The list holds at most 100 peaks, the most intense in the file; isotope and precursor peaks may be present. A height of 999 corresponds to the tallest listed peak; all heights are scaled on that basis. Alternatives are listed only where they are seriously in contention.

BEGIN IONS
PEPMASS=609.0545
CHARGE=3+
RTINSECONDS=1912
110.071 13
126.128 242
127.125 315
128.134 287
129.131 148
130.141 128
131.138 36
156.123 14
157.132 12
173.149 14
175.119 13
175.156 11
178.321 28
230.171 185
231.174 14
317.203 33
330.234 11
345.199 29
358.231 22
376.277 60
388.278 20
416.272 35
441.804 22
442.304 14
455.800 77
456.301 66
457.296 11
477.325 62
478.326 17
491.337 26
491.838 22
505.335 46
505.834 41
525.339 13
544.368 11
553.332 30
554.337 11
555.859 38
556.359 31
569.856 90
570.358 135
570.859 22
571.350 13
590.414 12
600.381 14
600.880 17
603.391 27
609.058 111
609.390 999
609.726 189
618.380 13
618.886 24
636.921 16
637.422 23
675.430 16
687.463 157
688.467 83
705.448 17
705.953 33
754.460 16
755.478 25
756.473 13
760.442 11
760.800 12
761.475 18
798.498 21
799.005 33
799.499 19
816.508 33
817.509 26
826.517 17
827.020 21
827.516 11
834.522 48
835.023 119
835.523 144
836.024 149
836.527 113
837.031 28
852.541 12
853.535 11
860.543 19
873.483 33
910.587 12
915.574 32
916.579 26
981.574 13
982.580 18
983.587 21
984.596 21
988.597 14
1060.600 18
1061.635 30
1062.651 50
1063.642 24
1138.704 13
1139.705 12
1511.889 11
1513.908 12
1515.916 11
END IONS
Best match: [TMT6plex]-SVHK[TMT6plex]VEPITK[TMT6plex]
Certainty: 99%
Alternative assignments: none close
Modifications: a TMT 6/10/11-plex tag on the N-terminus, a TMT 6/10/11-plex tag on K4 and a TMT 6/10/11-plex tag on K10 | Molecular formula: C75[13C]12H148N17[15N]3O21 | Intensity explained: 47% | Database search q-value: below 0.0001 | Source protein: Proteasome subunit alpha type-2 (PSMA2, P25787) | Residues: 61-70
Peaks accounted for: 110.071 = imm. H, 126.128 = reporter, 127.125 = reporter, 128.134 = reporter, 129.131 = reporter, 130.141 = reporter, 131.138 = reporter, 230.171 = intact tag, 231.174 = intact tag+i, 317.203 = b1, 376.277 = y1, 388.278 = a2, 416.272 = b2, 455.800 = b4^2, 456.301 = b4^2+i, 477.325 = y2, 478.326 = y2+i, 505.335 = b5^2, 505.834 = b5^2+i, 525.339 = a3, 553.332 = b3, 554.337 = b3+i, 569.856 = b6^2, 590.414 = y3, 609.058 = p^3, 618.380 = b7^2, 636.921 = y7^2, 637.422 = y7^2+i, 687.463 = y4, 688.467 = y4+i, 705.448 = y8^2, 798.498 = y5-H2O, 799.499 = y5-H2O+i, 816.508 = y5, 817.509 = y5+i, 910.587 = b4, 915.574 = y6, 916.579 = y6+i, 1138.704 = b6, 1139.705 = b6+i

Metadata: This one is from Homo sapiens. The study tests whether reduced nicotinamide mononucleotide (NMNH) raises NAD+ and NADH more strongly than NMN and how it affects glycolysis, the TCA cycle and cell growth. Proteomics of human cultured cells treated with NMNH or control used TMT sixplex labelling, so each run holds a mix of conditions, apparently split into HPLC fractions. The sample: material: cultured cells. Digested with trypsin. The measurements used Orbitrap Fusion Lumos as the mass spectrometer and HCD for fragmentation.